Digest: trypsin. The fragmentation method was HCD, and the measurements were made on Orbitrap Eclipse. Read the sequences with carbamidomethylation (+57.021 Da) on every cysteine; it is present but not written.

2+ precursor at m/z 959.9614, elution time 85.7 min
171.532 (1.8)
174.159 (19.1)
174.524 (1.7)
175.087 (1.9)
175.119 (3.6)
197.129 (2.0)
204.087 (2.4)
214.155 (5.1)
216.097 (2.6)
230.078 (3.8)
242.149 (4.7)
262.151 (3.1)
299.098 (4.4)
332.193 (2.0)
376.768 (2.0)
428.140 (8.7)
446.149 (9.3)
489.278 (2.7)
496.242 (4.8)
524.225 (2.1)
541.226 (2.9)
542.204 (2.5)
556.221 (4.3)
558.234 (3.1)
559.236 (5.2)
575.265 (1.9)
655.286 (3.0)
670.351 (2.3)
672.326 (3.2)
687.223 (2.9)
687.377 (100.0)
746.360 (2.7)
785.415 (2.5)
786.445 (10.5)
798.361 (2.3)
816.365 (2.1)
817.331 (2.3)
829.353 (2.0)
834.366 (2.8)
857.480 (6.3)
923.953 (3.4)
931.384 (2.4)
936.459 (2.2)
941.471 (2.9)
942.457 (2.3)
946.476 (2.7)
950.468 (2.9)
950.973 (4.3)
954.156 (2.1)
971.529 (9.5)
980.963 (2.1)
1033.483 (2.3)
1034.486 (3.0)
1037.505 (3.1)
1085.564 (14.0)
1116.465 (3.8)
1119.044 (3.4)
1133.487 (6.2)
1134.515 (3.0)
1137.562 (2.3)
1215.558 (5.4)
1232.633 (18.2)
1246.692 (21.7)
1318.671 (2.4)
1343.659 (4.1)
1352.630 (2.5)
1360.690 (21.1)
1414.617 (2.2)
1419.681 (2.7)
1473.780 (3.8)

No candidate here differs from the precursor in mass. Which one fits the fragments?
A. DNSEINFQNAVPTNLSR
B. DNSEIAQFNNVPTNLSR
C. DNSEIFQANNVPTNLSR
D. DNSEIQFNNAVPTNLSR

D, peptide DNSEIQFNNAVPTNLSR. Tally of matched b and y ions: 13 for A, 11 for B, 13 for C and 16 for D.

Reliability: almost certain
Fragment annotation: y1+ at 175.119 | y2+ at 262.151 | y4+ at 489.278 | y6+ at 687.377 | y7+ at 786.445 | y8+ at 857.480 | y9+ at 971.529 | y10+ at 1085.564 | y11+ at 1232.633 | y12+ at 1360.690 | y13+ at 1473.780 | b2+ at 230.078 | b4+ at 446.149 | b5+ at 559.236 | b7+ at 834.366 | b10+ at 1133.487 | y6-NH3+ at 670.351 | y12-NH3+ at 1343.659 | b3-H2O+ at 299.098 | b4-H2O+ at 428.140 | b5-H2O+ at 541.226 | b5-NH3+ at 542.204 | b7-NH3+ at 817.331 | b8-NH3+ at 931.384 | b10-NH3+ at 1116.465 | precursor-H2O++ at 950.973 | internal VP at 197.129 | internal IQ-CO at 214.155 | internal TN at 216.097 | internal IQ at 242.149